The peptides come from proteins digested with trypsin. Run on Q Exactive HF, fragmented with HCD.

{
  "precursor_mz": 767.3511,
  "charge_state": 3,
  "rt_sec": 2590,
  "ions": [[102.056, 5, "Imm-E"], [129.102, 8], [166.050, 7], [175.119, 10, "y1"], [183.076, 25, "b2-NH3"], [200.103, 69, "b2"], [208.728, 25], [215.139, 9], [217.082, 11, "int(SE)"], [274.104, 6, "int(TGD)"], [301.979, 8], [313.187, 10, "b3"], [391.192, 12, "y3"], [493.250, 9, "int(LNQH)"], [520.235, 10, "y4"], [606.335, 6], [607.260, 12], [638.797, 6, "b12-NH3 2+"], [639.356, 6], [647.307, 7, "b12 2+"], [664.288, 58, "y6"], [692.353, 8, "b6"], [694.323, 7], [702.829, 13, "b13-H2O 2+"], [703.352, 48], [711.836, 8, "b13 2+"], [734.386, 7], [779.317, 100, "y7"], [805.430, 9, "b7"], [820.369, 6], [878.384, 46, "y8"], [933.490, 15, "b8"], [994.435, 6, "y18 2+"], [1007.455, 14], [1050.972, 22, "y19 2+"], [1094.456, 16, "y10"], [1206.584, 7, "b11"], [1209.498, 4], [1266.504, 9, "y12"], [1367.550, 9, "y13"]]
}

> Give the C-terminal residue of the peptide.
Residue: arginine (R).

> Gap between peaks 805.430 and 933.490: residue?
It works out to 128.060, which fits glutamine (Q) (residue mass 128.059).

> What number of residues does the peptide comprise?
A total of 21 residues.

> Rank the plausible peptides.
AQLNQHIQTGDSEVDGSESER, 0.99

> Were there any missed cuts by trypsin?
Missed sites: 0.

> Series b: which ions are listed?
b2, b3, b6, b7, b8, b11, b12 and b13.

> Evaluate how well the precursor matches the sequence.
The calculated value is m/z 767.3510, and the resulting error is +0.1 ppm.

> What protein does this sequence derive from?
RING-type E3 ubiquitin transferase (AT9943_LOCUS14288, A0A7G2EW26), residues 171 to 191; the same sequence is also encoded elsewhere (other genes: 2).